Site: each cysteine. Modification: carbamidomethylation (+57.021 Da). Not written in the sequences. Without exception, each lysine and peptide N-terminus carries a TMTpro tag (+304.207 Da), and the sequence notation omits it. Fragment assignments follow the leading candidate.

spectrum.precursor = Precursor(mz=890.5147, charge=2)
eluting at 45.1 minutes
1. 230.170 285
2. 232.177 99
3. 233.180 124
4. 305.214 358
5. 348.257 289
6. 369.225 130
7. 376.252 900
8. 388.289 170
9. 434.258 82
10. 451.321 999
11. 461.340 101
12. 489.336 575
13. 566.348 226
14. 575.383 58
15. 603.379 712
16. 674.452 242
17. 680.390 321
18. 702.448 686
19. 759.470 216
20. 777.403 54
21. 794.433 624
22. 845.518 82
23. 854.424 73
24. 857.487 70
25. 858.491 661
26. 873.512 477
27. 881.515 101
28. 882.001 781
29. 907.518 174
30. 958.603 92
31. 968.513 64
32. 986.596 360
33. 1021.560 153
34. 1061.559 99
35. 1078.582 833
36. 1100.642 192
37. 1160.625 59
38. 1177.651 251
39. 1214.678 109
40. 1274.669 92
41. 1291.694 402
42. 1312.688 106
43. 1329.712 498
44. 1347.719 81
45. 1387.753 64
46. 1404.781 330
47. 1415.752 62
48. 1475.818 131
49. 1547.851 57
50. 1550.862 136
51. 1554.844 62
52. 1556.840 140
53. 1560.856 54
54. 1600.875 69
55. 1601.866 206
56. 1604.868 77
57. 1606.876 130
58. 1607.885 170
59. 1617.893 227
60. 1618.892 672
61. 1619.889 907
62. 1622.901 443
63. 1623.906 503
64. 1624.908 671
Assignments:
y1 +K	451.321
y2 +D	566.348
y3 +N	680.390
y4 +N	794.433
y5 +I	907.518
y6 +N	1021.560
y7 +G	1078.582
y8 +V	1177.651
y9 +N	1291.694
y10 +I	1404.781
b1 +A	376.252
b2 +I	489.336
b3 +N	603.379
b4 +V	702.448
b5 +G	759.470
b6 +N	873.512
b7 +I	986.596
b8 +N	1100.642
b9 +N	1214.678
b10 +D	1329.712
y4-NH3	777.403
y7-NH3	1061.559
y8-NH3	1160.625
y9-NH3	1274.669
y10-NH3	1387.753
b10-NH3	1312.688
a1	348.257
a2	461.340
a3	575.383
a4	674.452
a6	845.518
a7	958.603
precursor-H2O²⁺	881.515
precursor-NH3²⁺	882.001
intact tag	305.214
Peptide call: AINVGNINNDK
Confidence in the match: firm
Explained intensity: 64% | Cleavages seen: 10 of 10 | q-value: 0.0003 | Organism: Mus musculus | Precursor neutral mass: 1779.015 Da | Stretches of unproven order: none

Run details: The specimen is from Mus musculus. Conditions of this sample: extract: streptavidin-enriched biotinylated proteins; fraction: fraction 6. Cleavage enzyme: trypsin. The fragmentation method was HCD.